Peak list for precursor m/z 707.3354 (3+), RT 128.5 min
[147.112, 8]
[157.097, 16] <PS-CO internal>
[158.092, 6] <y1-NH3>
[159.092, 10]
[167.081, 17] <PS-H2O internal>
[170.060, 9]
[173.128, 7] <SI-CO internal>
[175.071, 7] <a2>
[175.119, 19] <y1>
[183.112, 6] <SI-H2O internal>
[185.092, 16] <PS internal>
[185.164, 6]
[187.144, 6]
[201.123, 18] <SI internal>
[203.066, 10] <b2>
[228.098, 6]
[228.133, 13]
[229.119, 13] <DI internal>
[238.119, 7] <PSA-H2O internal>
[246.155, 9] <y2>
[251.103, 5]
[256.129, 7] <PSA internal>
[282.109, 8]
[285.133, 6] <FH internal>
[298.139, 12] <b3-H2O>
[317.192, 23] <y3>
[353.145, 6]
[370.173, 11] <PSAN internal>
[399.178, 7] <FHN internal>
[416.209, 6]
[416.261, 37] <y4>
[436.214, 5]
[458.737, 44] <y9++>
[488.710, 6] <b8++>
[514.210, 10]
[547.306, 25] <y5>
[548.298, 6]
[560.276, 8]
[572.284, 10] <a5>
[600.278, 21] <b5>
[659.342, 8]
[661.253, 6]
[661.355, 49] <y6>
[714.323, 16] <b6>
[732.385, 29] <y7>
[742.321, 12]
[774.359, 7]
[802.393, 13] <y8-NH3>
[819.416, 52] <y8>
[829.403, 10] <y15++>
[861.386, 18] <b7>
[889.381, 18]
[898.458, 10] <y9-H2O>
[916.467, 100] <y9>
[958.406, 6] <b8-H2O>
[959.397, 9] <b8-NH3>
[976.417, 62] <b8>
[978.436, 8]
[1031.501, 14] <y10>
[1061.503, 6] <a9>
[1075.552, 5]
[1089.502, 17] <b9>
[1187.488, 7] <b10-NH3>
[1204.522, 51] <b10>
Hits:
1. DSIFHNFDIDPSANMVAAR (99%)
PTMs: none | Chemical formula: C92H138N26O30S | Intensity explained: 82% | Bond coverage: 16 of 18 | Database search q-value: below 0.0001

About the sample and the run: The analysed material came from Arabidopsis thaliana. Conditions of this sample: material: seedlings; time: 8 days growth, 6 h biotin labelling; medium: liquid medium; extract: streptavidin-purified biotinylated proteins, on-bead trypsin digest. Digestion was done with trypsin. For these measurements the instrument was Q Exactive Plus.